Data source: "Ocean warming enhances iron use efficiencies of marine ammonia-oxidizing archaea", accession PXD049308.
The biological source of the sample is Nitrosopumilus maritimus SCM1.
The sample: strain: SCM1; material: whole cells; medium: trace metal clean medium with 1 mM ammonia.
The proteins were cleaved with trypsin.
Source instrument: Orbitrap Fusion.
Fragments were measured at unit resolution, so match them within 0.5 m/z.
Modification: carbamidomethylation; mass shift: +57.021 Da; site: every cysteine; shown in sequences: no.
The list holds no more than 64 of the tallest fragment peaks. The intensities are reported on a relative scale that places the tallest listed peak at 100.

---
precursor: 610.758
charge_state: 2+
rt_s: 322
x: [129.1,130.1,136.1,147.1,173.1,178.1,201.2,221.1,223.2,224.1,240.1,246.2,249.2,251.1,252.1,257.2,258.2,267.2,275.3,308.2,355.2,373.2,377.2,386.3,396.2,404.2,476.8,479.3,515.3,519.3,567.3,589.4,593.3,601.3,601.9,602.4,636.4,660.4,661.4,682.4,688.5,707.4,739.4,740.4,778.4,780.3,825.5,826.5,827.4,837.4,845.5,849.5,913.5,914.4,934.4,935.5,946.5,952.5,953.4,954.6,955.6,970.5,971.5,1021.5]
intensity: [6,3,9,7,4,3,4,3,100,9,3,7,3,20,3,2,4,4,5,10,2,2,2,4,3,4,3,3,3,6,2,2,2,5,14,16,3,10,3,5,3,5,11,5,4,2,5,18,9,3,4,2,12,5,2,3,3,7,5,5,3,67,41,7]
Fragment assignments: 147.1 is y1, 275.3 is y2, 404.2 is y3, 519.3 is y4, 682.4 is y5, 739.4 is y6, 826.5 is y7, 913.5 is y8, 970.5 is y9, 567.3 is y10^2, 251.1 is b2, 308.2 is b3, 946.5 is b9, 258.2 is y2-17, 386.3 is y3-18, 952.5 is y9-18, 377.2 is b4-18, 223.2 is a2, 601.9 is prec-18^2, 136.1 is imm Y, 740.4 is y6+i, 827.4 is y7+i, 914.4 is y8+i, 971.5 is y9+i
ID: SYGSSGYDEQK
Probability correct: 0.99
Next best: none
PTMs: none; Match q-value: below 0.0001; Organism: Nitrosopumilus maritimus